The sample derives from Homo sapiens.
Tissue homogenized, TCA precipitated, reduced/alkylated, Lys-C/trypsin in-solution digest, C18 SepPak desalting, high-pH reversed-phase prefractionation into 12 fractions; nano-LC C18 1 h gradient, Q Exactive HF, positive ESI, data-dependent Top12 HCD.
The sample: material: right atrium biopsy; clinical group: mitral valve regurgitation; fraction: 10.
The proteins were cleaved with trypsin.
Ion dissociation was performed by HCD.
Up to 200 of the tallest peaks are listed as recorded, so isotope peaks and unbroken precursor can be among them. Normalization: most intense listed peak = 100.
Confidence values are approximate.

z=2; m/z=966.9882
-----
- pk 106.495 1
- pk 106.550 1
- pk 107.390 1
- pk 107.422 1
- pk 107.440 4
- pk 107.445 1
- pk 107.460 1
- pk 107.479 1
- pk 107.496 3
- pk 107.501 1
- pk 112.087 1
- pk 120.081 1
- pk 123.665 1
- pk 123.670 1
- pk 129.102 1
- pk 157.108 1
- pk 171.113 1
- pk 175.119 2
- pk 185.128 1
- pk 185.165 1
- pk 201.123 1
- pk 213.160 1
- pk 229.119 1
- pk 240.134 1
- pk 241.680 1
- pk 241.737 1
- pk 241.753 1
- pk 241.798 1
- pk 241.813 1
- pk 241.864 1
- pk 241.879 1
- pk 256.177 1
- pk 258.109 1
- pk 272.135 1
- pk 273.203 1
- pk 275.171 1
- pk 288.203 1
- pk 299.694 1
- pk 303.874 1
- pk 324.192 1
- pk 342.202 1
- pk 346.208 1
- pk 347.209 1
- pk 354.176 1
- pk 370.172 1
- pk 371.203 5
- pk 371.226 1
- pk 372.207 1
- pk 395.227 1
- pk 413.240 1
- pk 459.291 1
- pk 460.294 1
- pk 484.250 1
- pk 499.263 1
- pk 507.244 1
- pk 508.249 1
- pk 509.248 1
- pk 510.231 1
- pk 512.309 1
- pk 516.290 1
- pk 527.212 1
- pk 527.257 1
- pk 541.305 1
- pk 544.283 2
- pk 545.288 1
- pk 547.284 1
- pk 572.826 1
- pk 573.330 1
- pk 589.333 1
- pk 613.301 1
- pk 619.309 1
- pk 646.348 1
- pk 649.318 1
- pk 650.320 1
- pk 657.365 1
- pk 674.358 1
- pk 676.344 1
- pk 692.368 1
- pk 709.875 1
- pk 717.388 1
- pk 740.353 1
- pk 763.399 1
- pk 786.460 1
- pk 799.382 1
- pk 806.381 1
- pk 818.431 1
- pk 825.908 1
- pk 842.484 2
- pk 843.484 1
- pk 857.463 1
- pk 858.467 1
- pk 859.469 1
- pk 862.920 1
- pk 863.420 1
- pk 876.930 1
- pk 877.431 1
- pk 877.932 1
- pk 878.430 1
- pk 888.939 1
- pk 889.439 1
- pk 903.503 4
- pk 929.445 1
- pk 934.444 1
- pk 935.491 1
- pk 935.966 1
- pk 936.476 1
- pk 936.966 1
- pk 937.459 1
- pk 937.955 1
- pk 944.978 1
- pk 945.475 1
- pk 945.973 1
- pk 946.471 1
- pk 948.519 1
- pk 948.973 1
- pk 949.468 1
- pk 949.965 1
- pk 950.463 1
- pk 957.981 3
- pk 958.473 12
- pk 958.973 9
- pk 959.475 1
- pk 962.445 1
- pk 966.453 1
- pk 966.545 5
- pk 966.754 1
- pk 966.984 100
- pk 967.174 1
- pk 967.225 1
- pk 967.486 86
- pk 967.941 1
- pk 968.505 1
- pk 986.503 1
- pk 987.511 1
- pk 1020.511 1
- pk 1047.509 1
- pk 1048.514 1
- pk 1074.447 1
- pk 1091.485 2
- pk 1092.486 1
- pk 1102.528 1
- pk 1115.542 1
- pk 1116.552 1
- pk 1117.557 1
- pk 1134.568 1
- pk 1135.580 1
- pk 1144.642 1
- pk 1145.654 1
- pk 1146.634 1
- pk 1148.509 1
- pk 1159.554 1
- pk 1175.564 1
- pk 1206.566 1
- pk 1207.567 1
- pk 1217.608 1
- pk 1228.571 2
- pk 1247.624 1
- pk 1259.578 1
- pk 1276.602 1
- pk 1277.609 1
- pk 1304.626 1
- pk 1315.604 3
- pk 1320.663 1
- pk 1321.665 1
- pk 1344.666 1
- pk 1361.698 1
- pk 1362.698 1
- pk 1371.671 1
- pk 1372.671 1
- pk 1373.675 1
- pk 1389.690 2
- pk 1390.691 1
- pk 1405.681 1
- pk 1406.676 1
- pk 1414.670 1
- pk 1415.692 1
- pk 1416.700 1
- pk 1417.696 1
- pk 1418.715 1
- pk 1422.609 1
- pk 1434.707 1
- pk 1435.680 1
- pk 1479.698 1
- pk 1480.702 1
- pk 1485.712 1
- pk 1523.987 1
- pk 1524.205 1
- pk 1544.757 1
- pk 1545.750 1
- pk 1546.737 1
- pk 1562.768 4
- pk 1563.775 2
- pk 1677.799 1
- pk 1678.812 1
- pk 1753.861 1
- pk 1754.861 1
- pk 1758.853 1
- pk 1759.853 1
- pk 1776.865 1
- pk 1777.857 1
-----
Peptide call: RVDQNWYEGKIPGTNR
Assignment confidence: 99%
Modified residues: none
Elemental formula: C84H129N27O26
Precursor mass error: +0.8 ppm
Bond coverage: 12 of 15
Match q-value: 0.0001
Protein: Sorbin and SH3 domain-containing protein 2 (SORBS2, O94875)
Residues: 970-985
Protein's organism: Homo sapiens
Fragment annotation:
966.984 → prec^2+
967.486 → prec^2+ M+1
958.473 → prec-NH3^2+
958.973 → prec-NH3^2+ M+1
371.203 → b3
1562.768 → y13
957.981 → prec-H2O^2+
544.283 → y5
1091.485 → b8
1563.775 → y13 M+1
842.484 → y8
175.119 → y1
1389.690 → b11
1390.691 → b11 M+1
527.257 → y5-NH3
1276.602 → b10
1361.698 → a11
1372.671 → b11-NH3
1371.671 → b11-H2O
1758.853 → b15
1092.486 → b8 M+1
843.484 → y8 M+1
1545.750 → y13-NH3
1320.663 → y11
157.108 → y1-H2O
1759.853 → b15 M+1
1776.865 → y15
1277.609 → b10 M+1
657.365 → y6
888.939 → y15^2+
1416.700 → y12-H2O
962.445 → b7
1434.707 → y12
1678.812 → y14 M+1
372.207 → b3 M+1
1148.509 → b9
1677.799 → y14
1259.578 → b10-NH3
1373.675 → b11-NH3 M+1
959.475 → prec-NH3^2+ M+2
1117.557 → y10-NH3
1417.696 → y12-H2O M+1
370.172 → internal PGTN
499.263 → b4
1777.857 → y15 M+1
112.087 → Imm-R-NH3
256.177 → b2
545.288 → y5 M+1
889.439 → y15^2+ M+1
1544.757 → y13-H2O
1362.698 → a11 M+1
799.382 → b6
354.176 → b3-NH3
1321.665 → y11 M+1
272.135 → y2-NH3
613.301 → b5